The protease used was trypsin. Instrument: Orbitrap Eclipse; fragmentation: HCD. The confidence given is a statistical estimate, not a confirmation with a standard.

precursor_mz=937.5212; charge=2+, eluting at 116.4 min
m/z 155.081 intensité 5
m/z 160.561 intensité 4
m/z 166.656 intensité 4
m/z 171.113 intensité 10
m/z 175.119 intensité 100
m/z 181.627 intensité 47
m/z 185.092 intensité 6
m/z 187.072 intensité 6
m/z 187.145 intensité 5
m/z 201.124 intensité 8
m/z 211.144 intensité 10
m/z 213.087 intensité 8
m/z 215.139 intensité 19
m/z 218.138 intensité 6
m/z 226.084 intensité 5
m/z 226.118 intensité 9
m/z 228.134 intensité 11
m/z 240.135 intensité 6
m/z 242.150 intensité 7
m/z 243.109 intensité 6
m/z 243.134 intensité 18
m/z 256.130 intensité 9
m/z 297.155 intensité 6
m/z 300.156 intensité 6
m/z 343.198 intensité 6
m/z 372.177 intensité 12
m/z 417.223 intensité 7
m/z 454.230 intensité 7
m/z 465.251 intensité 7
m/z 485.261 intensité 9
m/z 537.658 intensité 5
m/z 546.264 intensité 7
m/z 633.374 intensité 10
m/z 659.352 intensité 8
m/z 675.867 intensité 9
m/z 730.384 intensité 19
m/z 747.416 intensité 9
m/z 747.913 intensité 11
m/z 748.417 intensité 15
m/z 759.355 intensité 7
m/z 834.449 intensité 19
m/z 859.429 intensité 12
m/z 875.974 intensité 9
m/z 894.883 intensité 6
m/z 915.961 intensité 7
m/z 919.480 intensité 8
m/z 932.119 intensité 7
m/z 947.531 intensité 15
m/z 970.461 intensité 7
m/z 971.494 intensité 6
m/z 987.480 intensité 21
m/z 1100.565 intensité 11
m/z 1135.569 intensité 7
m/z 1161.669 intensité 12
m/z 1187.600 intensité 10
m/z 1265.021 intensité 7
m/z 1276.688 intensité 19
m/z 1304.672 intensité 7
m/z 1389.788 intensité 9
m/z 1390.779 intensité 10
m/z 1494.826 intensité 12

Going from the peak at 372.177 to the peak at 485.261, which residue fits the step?
Subtraction gives 113.084, which matches the residue mass of leucine or isoleucine (L/I) (113.084).

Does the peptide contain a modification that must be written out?
No modifications to list.

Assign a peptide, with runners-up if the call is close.
LEELIDTLISNPFLTR
Match probability: 99%

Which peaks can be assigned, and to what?
ion	m/z
y1	175.119
a2	215.139
b2	243.134
b3	372.177
b4	485.261
y5	633.374
y6-NH3	730.384
y6	747.416
y7	834.449
y8	947.531
y10	1161.669
y11	1276.688
y12	1389.788
y12+i	1390.779

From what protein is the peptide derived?
HAUS augmin-like complex subunit 6 isoform X2 (Haus6, A0A9J7JEU7), residues 549 to 564 (shared; other genes: 2).

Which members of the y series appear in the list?
y1, y5, y6, y7, y8, y10, y11 and y12.